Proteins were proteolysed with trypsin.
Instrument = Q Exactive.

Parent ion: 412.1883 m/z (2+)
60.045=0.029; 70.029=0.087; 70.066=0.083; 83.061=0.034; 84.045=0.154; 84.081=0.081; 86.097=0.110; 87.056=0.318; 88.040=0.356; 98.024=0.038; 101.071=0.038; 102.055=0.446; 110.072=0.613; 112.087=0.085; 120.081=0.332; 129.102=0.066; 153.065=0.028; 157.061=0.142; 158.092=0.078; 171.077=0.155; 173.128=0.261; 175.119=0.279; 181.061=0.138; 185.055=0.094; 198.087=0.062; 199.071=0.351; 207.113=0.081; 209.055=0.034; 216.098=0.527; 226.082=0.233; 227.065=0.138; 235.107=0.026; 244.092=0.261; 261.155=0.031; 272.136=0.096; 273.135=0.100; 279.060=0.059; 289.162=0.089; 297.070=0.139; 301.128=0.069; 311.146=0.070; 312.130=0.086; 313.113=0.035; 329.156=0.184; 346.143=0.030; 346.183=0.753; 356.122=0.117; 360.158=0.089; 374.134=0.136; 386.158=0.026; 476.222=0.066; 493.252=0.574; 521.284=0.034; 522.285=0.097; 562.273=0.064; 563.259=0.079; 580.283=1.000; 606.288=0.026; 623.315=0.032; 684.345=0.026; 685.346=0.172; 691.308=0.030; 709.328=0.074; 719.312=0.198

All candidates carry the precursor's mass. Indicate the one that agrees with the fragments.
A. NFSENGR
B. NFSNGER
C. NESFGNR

C
Ion matches (b and y): 3 for A, 2 for B and 7 for C.

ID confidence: 99%
Interpreted peaks:
60.045	imm S
84.045	imm E-H2O
87.056	a1
102.055	imm E
112.087	imm R-NH3
120.081	imm F
158.092	y1-NH3
175.119	y1
207.113	int(SF-CO)
216.098	a2
226.082	b2-H2O
227.065	b2-NH3
235.107	int(SF)
244.092	b2
272.136	y2-NH3
289.162	y2
313.113	b3-H2O
329.156	y3-NH3
346.183	y3
476.222	y4-NH3
493.252	y4
562.273	y5-H2O
563.259	y5-NH3
580.283	y5
691.308	y6-H2O
709.328	y6